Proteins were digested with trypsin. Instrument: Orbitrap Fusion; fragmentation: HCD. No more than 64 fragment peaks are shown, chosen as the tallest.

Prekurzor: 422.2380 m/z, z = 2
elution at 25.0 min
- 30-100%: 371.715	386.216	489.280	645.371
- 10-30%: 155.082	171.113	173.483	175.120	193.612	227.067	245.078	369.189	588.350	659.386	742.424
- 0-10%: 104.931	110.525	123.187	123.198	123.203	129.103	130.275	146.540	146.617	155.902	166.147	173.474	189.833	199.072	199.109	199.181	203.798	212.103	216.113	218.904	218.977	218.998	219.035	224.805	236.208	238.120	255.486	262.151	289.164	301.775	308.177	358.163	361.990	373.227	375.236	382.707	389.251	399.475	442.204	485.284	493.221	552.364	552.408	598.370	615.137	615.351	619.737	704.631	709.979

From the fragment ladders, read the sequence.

The precursor is at m/z 422.2380, its charge is 2+, and its neutral mass is 842.461 Da.

y-ion ladder, read starting at the C-terminus, from H2O plus a proton (19.018):
y1 175.120: +156.102 = R
y2 262.151: +87.031 = S
y3 375.236: +113.085 = L/I
y4 489.280: +114.044 = N
y5 588.350: +99.070 = V
y6 645.371: +57.021 = G
y7 742.424: +97.053 = P
Going from the last y ion to the whole peptide (MH+): 101.04 = T

Peptide match TPGVNISR; calc. mass 842.461 Da. Caveat: nothing in these steps tells L from I.

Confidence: secure, 99%
What each peak is: 171.113 -> a2+, 175.120 -> y1+, 199.109 -> b2+, 238.120 -> b3-H2O+, 262.151 -> y2+, 371.715 -> y7++, 375.236 -> y3+, 489.280 -> y4+, 588.350 -> y5+, 645.371 -> y6+, 742.424 -> y7+